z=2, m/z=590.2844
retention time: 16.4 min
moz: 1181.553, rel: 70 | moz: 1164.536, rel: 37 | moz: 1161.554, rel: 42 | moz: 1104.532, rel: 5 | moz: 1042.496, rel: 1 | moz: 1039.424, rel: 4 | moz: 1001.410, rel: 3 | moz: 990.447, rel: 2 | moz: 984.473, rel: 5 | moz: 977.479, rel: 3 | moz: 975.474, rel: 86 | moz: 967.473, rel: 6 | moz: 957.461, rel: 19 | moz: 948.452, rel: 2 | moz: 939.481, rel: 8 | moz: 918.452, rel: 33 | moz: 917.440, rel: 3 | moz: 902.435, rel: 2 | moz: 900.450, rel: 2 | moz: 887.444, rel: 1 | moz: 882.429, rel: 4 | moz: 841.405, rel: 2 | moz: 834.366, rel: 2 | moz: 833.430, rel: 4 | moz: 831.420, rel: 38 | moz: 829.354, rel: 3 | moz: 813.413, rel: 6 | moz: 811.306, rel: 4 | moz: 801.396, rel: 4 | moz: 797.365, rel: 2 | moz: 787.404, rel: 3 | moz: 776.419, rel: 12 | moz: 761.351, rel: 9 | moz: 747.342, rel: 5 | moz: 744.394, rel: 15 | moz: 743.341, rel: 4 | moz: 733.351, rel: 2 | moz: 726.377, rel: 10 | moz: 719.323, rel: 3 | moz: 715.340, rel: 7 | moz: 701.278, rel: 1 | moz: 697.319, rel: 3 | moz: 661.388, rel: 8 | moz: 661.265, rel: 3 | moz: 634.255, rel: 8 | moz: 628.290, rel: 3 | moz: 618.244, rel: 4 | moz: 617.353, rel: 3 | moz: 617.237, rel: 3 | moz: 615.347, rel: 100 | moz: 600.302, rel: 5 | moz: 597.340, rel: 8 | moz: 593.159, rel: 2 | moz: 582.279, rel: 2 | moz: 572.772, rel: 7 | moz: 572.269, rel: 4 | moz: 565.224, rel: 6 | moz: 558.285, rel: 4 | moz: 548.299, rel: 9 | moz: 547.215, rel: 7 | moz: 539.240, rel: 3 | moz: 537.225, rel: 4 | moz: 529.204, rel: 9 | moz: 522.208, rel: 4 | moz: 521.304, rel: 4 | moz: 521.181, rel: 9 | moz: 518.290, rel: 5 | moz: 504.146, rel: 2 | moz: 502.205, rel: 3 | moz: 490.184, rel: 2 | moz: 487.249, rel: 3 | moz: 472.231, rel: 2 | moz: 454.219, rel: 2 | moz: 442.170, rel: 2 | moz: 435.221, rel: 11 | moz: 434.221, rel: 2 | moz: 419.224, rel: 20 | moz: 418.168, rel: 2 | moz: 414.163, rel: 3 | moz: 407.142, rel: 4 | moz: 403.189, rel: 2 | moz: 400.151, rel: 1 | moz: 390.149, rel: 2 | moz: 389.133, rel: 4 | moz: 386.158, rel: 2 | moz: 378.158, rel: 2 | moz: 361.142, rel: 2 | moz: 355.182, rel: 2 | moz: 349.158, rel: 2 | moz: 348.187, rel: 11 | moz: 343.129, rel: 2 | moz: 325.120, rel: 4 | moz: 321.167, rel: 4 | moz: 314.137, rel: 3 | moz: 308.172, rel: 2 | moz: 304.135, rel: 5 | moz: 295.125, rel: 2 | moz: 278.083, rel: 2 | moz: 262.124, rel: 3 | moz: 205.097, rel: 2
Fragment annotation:
| m/z | ion |
|---|---|
| 205.10 | b2 |
| 314.14 | internal-SQ(deam)P |
| 348.19 | y3 |
| 418.17 | b5-H2O |
| 419.22 | y4 |
| 518.29 | y5 |
| 547.22 | b6-H2O |
| 565.22 | b6 |
| 597.34 | y6-H2O |
| 615.35 | y6 |
| 726.38 | y7-H2O |
| 733.35 | a8 |
| 743.34 | b8-H2O |
| 744.39 | y7 |
| 761.35 | b8 |
| 813.41 | y8-H2O |
| 831.42 | y8 |
| 900.45 | y9-H2O |
| 918.45 | y9 |
| 957.46 | y10-H2O |
| 975.47 | y10 |
| 1104.53 | y11-H2O |
Proposed peptide: GFGSSQ(deam)PVASNK, high
Formula: C50H78N14O19
Backbone bonds with an ion: 8 of 11
Measured neutral mass: 1178.554 Da
Order not shown by the fragments: G1-F2, S10-K12

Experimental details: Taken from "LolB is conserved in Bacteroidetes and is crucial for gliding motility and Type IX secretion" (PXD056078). The sample was prepared from Flavobacterium johnsoniae. Enzyme: trypsin. Analysis was carried out on timsTOF Pro.